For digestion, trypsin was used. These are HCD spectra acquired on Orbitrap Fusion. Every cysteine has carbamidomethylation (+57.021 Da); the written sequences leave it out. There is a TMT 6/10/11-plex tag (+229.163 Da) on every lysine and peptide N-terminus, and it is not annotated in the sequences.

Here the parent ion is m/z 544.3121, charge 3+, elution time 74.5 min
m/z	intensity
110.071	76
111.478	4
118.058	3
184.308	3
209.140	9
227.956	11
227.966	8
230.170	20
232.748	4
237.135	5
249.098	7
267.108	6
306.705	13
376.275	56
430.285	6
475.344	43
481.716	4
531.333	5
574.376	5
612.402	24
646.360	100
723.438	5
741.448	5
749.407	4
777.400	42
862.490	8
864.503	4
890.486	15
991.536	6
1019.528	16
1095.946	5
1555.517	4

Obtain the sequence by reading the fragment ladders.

The 3+ precursor ion, m/z 544.3121, has neutral mass 1629.914 Da.

y ladder (C-terminus first), start = water + proton (19.018):
y1 376.275: +357.257 = K(+229.16)
y2 475.344: +99.069 = V
y3 612.402: +137.058 = H
y4 741.448: +129.046 = E
MH+ - last y ion: 889.47 = unidentified residues

b series, reading in from the N-terminus, initial value a proton (1.007):
b2 430.285: +429.278 = a gap (could be L/I + S, or T + V, after taking off the terminal +229.16, in either order)
b3 531.333: +101.048 = T
b4 646.360: +115.027 = D
b5 777.400: +131.040 = M
b6 890.486: +113.086 = L/I
b7 1019.528: +129.042 = E
From the end of the b ladder to the whole peptide (MH+, less water): 593.38 = unidentified residues

These steps get as far as [429.278]TDMLEHVK, leaving the gaps open. Mass does not tell L from I, so L stands for either.

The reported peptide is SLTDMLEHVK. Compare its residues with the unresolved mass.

The gap of 429.278 is (+229.16)-SL, calculated 429.279.
Its calculated mass is 1629.917 Da, and the precursor gives 1629.914.

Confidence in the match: very high, 99%
Marked peaks:
110.071  immonium H
209.140  internal-HV-CO
230.170  whole tag
237.135  internal-HV
249.098  internal-EH-H2O
267.108  internal-EH
306.705  y3 2+
376.275  y1
430.285  b2
475.344  y2
531.333  b3
612.402  y3
646.360  b4
723.438  y4-H2O
741.448  y4
749.407  a5
777.400  b5
862.490  a6
890.486  b6
991.536  a7
1019.528  b7